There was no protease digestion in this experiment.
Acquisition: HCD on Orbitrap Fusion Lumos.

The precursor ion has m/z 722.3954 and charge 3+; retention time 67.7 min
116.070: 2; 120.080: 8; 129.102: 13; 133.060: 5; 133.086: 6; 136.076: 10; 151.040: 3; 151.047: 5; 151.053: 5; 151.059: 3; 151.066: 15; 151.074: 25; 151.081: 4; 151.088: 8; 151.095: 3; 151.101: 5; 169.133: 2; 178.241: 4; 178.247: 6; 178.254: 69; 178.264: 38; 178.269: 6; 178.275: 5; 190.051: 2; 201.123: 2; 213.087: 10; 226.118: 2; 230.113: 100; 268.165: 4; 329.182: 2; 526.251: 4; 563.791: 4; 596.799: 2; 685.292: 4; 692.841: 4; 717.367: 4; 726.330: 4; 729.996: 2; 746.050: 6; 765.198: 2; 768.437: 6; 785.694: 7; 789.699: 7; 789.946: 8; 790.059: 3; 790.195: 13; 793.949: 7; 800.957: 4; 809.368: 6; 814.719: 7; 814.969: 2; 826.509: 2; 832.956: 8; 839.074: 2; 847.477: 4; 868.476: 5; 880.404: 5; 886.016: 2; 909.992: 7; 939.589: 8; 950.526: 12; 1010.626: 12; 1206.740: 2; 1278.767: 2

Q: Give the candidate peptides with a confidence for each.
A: (+42.01)-ATLKEKLIAPVAEEEATVPN
Confidence in the match: 98%

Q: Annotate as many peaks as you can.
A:
y1: 133.060
y2-NH3: 213.087
y2: 230.113
internal APV: 268.165
y3: 329.182
internal PVAEE: 526.251
b14 2+: 768.437
b7: 826.509
b15 2+: 832.956
b16 2+: 868.476
b17-H2O 2+: 909.992
b8: 939.589
b9: 1010.626
b11: 1206.740